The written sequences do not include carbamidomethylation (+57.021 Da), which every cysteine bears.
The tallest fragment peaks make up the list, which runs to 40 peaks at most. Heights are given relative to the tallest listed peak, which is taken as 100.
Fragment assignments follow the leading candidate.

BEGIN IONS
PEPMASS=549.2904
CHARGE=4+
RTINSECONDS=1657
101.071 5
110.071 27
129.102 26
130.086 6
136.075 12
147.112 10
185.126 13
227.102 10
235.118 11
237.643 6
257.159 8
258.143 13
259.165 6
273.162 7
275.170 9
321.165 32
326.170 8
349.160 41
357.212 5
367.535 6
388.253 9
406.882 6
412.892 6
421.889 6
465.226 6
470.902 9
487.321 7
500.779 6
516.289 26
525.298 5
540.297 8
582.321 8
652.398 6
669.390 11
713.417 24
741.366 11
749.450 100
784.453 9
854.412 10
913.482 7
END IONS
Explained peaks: y1 = 147.11, y2 = 275.17, y3 = 388.25, y4 = 487.32, y6 = 713.42, y6^2 = 357.21, y7 = 784.45, b2^2 = 129.10, b11^3 = 367.54, b12^3 = 421.89, b13^3 = 470.90, b14^2 = 741.37, b16^2 = 854.41, y1-NH3 = 130.09, y2-H2O = 257.16, y2-NH3 = 258.14, y8-H2O = 913.48, b4-NH3^2 = 237.64, b5-NH3^2 = 273.16, internal-PE = 227.10, internal-PH = 235.12, internal-PEV = 326.17, imm. Q = 101.07, imm. H = 110.07, imm. Y = 136.08
Matches:
- KKPHASVGTHGYM(+15.99)APEVLQK, probability 0.90
Modifications: oxidation on M13 | Calculated mass: 2193.1365 Da | Share of listed intensity explained: 48% | Bonds covered: 9 of 19 | Neutral mass: 2193.132 Da | Residues the ladder does not order: P3-G11, P15-E16

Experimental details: The biological material was derived from Homo sapiens. Conditions of this sample: strain: HEK293; material: cells; method: SILAC labelling; fraction: 05. The sample was digested using trypsin. The spectra were recorded with HCD fragmentation.